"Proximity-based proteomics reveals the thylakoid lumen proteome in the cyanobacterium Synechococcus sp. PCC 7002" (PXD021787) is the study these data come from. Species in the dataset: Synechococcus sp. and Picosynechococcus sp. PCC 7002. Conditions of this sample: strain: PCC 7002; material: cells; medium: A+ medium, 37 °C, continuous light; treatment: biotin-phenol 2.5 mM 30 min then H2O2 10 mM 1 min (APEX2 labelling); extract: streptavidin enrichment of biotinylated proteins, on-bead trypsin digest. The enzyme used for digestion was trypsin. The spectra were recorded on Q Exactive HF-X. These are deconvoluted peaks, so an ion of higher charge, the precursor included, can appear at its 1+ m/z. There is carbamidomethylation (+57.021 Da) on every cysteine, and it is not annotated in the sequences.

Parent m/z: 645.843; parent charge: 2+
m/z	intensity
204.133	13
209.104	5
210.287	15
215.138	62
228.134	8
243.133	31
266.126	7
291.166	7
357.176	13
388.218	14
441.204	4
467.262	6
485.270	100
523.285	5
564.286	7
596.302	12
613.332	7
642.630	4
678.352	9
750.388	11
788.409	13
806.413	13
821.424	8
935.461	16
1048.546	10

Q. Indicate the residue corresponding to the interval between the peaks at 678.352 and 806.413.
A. The gap comes to 128.061. The residue that fits is glutamine (Q), residue mass 128.059.

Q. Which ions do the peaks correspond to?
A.
485.270,y5
215.138,a2
243.133,b2
935.461,y9
388.218,y4
204.133,y2
806.413,b7
788.409,b7-H2O
596.302,y6-NH3
750.388,y7
1048.546,y10
678.352,b6
821.424,y8
228.134,LN internal
613.332,y6
266.126,HQ internal
291.166,y3
467.262,y5-H2O
523.285,b5-H2O
209.104,AH internal

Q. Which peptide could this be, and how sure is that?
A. EILNAHQPPSGK (secure, 99%)

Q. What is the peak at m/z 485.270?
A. The ion y5 gives the peak at m/z 485.270; it corresponds to the last 5 residues (PPSGK), charge 1+.

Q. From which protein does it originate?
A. Photosystem I P700 chlorophyll a apoprotein A2 (psaB, P17155, Picosynechococcus sp.), residues 303 to 314.